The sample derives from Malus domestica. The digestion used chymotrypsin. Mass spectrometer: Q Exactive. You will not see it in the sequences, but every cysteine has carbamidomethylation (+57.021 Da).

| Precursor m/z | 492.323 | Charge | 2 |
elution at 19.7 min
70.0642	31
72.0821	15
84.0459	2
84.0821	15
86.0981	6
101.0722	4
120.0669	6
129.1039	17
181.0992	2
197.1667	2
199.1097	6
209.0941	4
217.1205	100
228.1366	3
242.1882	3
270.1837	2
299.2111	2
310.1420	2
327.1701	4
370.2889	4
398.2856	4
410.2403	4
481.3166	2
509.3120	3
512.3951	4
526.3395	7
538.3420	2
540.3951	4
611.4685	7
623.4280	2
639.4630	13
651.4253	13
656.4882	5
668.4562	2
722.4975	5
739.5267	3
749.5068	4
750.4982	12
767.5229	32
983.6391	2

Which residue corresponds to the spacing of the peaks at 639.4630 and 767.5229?
The observed gap, 128.0599, agrees with the residue mass of glutamine (Q), 128.0586.

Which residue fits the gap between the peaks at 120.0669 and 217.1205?
Taking the difference yields 97.0536, in agreement with proline (P), residue mass 97.0528.

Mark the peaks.
120.0669: y1
217.1205: y2
242.1882: b2
370.2889: b3
540.3951: b5
639.4630: b6
767.5229: b7
199.1097: y2-H2O
327.1701: y3-H2O
749.5068: b7-H2O
750.4982: b7-NH3
512.3951: a5
611.4685: a6
739.5267: a7
983.6391: parent
228.1366: internal VQ
270.1837: internal GLV
299.2111: internal IKG
70.0642: P immonium
72.0821: V immonium
84.0459: Q-NH3 immonium
84.0821: K-NH3 immonium
86.0981: L/I immonium
101.0722: Q immonium

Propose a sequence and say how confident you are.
{"KIKGLVQPT": "99%"}

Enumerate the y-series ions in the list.
y1 and y2.

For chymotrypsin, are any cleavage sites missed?
Missed after L5; count 1.

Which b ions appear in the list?
b2, b3, b5, b6 and b7.

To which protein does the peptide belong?
Glutathione S-transferase class-mu 26 kDa isozyme (P08515, Schistosoma japonicum), residues 9 to 17.